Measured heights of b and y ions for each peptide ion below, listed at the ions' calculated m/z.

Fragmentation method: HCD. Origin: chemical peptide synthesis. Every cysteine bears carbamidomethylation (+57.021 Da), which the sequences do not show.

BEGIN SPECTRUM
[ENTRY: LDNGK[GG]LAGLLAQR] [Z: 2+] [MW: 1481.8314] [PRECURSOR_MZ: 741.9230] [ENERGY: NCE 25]
Peak m/z	I(rel)	label
175.119	170	y1
229.118	60	b2
303.178	200	y2
343.161	90	b3
374.215	330	y3
487.299	320	y4
542.335	70	y9++
570.846	150	y10++
600.383	100	y5
627.867	470	y11++
657.404	779	y6
685.381	180	y12++
728.441	999	y7
755.405	350	b6
826.442	350	b7
841.525	869	y8
883.463	70	b8
996.547	230	b9
1083.663	90	y9
1109.631	220	b10
1140.685	170	y10
1180.668	80	b11
1308.727	80	b12
END SPECTRUM

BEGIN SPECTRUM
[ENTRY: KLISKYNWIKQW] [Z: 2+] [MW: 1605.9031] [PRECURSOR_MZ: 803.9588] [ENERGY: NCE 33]
Peak m/z	I(rel)	label
205.097	280	y1
242.186	559	b2
333.156	679	y2
355.270	679	b3
442.302	280	b4
461.251	999	y3
517.295	80	b8++
570.397	320	b5
573.837	40	b9++
574.335	200	y4
637.885	240	b10++
683.369	40	y10++
701.914	599	b11++
733.461	160	b6
739.911	80	y11++
760.414	80	y5
847.504	200	b7
874.457	40	y6
1033.583	440	b8
1037.520	80	y7
1146.667	599	b9
1165.615	80	y8
1252.647	200	y9
1274.762	200	b10
1365.731	80	y10
END SPECTRUM

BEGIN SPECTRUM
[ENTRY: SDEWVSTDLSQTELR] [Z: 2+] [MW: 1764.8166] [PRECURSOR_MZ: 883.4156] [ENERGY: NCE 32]
Peak m/z	I(rel)	label
175.119	70	y1
203.066	190	b2
288.203	90	y2
332.109	450	b3
417.246	30	y3
518.188	280	b4
518.293	60	y4
617.257	110	b5
646.352	70	y5
704.289	10	b6
733.384	190	y6
846.468	200	y7
961.495	160	y8
1062.543	200	y9
1149.575	999	y10
1248.643	350	y11
1434.722	40	y12
END SPECTRUM

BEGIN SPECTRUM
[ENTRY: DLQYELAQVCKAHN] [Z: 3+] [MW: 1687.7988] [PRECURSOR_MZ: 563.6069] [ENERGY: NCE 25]
Peak m/z	I(rel)	label
133.061	40	y1
229.118	250	b2
270.120	20	y2
357.177	120	b3
428.708	40	y7++
464.227	110	y8++
469.252	10	y4
520.240	30	b4
520.769	170	y9++
585.290	260	y10++
629.282	50	y5
666.822	999	y11++
728.351	40	y6
730.851	599	y12++
856.409	30	y7
927.447	30	y8
1040.531	10	y9
END SPECTRUM

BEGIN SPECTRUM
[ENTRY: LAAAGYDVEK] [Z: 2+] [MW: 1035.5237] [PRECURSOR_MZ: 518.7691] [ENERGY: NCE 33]
Peak m/z	I(rel)	label
147.113	250	y1
185.128	999	b2
256.166	310	b3
276.155	130	y2
327.161	20	y5++
327.203	20	b4
375.224	250	y3
391.190	30	y7++
490.251	200	y4
653.314	130	y5
710.336	749	y6
781.373	599	y7
852.410	999	y8
923.447	480	y9
END SPECTRUM

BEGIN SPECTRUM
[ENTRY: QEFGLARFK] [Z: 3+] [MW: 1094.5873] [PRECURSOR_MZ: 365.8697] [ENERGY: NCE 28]
Peak m/z	I(rel)	label
147.113	230	y1
258.108	20	b2
261.163	190	y4++
294.181	60	y2
317.705	240	y5++
346.216	869	y6++
401.714	30	b7++
419.750	549	y7++
450.282	160	y3
475.248	320	b8++
484.272	10	y8++
521.319	999	y4
634.404	190	y5
691.425	509	y6
838.493	20	y7
END SPECTRUM

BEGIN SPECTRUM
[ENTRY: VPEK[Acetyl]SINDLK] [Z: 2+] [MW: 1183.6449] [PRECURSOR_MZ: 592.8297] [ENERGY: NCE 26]
Peak m/z	I(rel)	label
147.113	50	y1
197.128	30	b2
260.197	140	y2
326.171	10	b3
489.267	20	y4
494.769	20	y8++
496.277	30	b4
543.295	999	y9++
583.309	10	b5
602.351	10	y5
689.383	60	y6
696.393	10	b6
859.488	50	y7
925.463	130	b8
988.531	80	y8
1038.547	20	b9
1085.584	40	y9
END SPECTRUM

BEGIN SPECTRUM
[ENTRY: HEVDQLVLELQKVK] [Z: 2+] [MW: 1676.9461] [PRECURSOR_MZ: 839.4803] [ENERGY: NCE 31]
Peak m/z	I(rel)	label
147.113	77	y1
246.181	154	y2
267.109	999	b2
366.177	192	b3
374.276	154	y3
411.211	77	b7++
467.753	58	b8++
481.204	307	b4
502.335	115	y4
532.275	38	b9++
609.263	173	b5
615.419	154	y5
722.347	346	b6
744.461	154	y6
766.428	269	b13++
770.951	77	y13++
821.415	403	b7
857.545	250	y7
934.499	192	b8
956.614	230	y8
1063.542	307	b9
1069.698	154	y9
1176.626	173	b10
1197.757	135	y10
1304.684	154	b11
1312.783	230	y11
1411.852	384	y12
1540.895	77	y13
END SPECTRUM

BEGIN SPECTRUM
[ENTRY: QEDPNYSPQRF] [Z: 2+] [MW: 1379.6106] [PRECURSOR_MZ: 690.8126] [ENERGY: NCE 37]
Peak m/z	I(rel)	label
166.086	30	y1
258.108	60	b2
322.187	60	y2
373.135	50	b3
450.246	50	y3
504.749	20	y8++
547.299	579	y4
608.273	40	b10++
634.331	509	y5
797.394	330	y6
911.437	250	y7
1008.490	999	y8
1123.517	100	y9
1252.559	20	y10
END SPECTRUM